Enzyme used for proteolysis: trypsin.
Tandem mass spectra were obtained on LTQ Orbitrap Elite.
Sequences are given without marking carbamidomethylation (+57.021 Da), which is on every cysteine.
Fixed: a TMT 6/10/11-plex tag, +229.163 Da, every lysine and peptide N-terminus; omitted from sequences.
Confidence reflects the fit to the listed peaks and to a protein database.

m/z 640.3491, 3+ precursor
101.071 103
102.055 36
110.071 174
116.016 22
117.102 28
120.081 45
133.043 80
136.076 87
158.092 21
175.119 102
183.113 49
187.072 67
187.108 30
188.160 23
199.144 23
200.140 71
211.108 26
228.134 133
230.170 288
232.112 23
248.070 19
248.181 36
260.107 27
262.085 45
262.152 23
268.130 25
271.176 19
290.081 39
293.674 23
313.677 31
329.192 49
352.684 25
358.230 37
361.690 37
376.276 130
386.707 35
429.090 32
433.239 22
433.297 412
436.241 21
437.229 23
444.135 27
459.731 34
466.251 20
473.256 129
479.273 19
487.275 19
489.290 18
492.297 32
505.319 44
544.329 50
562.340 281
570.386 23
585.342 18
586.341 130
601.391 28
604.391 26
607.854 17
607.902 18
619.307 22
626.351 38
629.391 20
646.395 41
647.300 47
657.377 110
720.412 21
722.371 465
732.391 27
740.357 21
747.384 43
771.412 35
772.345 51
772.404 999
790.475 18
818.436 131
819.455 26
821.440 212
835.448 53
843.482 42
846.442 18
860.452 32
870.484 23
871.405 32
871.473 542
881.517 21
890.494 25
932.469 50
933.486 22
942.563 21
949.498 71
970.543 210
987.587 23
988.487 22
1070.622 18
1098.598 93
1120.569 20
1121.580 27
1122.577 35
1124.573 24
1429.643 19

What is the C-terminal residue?
Lysine (K)

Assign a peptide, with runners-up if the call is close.
QDLADVVQVCEGK
Estimated confidence: 99%

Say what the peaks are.
101.071 Imm-Q, 102.055 Imm-E, 133.043 Imm-C(cam), 187.072 internal AD, 199.144 internal VV, 200.140 internal VQ-28, 228.134 internal VQ, 230.170 whole tag, 232.112 internal VC-28, 260.107 internal VC, 262.085 internal CE-28, 290.081 internal CE, 352.684 y_4-18(2+), 358.230 b_1, 361.690 y_4(2+), 376.276 y_1, 433.297 y_2, 466.251 y_6-18(2+), 473.256 b_2, 544.329 y_3-18, 562.340 y_3, 586.341 b_3, 657.377 b_4, 722.371 y_4, 772.404 b_5, 821.440 y_5, 843.482 a_6, 871.473 b_6, 932.469 y_6-17, 949.498 y_6, 970.543 b_7, 1098.598 b_8

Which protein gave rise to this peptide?
Cytoplasmic dynein 1 heavy chain 1 (Dync1h1, P38650), residues 4427 to 4439.

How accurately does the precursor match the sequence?
Calculated m/z: 640.3485; error: +1.0 ppm.

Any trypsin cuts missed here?
No missed sites.